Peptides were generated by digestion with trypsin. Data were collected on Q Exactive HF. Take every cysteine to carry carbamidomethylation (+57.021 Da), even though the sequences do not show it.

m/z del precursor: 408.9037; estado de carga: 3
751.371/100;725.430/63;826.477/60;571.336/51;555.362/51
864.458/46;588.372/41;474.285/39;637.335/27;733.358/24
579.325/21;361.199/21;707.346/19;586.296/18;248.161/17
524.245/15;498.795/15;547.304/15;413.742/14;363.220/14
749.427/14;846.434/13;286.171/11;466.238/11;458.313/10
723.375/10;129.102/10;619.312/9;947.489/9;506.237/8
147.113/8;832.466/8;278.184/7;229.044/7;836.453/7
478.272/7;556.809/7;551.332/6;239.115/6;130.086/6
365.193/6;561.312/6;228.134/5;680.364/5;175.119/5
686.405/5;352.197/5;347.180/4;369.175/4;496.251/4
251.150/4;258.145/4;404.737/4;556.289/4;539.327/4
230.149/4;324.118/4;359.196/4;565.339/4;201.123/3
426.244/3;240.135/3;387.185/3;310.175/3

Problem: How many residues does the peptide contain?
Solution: It contains 11 residues.

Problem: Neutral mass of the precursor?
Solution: Using (m/z − 1.00728) × 3, the mass is 1223.689 Da.

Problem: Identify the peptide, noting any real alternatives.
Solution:
  IN[Deamidated]GLTHLNITK (prob. 95%)

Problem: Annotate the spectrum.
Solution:
y1: 147.11
y2: 248.16
y5: 588.37
y6: 725.43
y6^2: 363.22
y7: 826.48
y7^2: 413.74
y9^2: 498.80
b6: 637.34
b8: 864.46
y1-H2O: 129.10
y1-NH3: 130.09
y2-H2O: 230.15
y7-H2O^2: 404.74
y10-H2O^2: 547.30
a2: 201.12
a3: 258.15
internal-LN: 228.13
internal-TH: 239.12
internal-HL: 251.15
internal-LTH: 352.20
internal-HLN: 365.19
internal-N[Deamidated]GLT: 387.19
internal-THLN: 466.24

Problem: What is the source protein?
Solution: Adenylosuccinate synthetase (A6XGV9, Polytomella parva), residues 10 to 20.

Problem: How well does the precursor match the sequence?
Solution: That is an error of +1.5 ppm, since the calculated m/z is 408.9031.